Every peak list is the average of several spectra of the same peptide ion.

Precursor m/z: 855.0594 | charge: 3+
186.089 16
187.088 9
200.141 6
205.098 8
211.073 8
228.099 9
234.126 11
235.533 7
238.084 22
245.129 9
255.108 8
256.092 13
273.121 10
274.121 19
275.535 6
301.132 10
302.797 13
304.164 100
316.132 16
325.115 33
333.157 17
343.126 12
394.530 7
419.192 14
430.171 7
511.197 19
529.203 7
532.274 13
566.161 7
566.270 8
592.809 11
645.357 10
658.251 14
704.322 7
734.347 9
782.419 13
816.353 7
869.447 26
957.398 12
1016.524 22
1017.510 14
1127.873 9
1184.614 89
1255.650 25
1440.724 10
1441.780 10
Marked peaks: 304.164 is y2 +ER, 419.192 is y3 +D, 532.274 is y4 +L, 645.357 is y5 +L, 782.419 is y6 +H, 869.447 is y7 +S, 1016.524 is y8 +F, 1184.614 is y10 +PA, 592.809 is y10^2, 1255.650 is y11 +A, 1440.724 is y13 +GQ, 256.092 is b2-18, 343.126 is b3-18, 529.203 is b4-18, 658.251 is b5-18, 186.089 is int GQ, 205.098 is int FG, 274.121 is int SW, 301.132 is int WN, 316.132 is int WE, 333.157 is int FGQ, 430.171 is int EWN, 1017.510 is y8 isotope
Rank 1: (+58.01)-QSSWEWNFGQAPAFSHLLDER
P(correct): 99%
Alternative assignments: nothing close
Modifications: carboxymethylation on the N-terminus | Molecular formula: C116H159N31O36 | Monoisotopic mass: 2562.1564 Da | Source protein: Lipoate-protein ligase A (lplA, P32099)

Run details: The sample was prepared from Escherichia coli. Frag. method: HCD.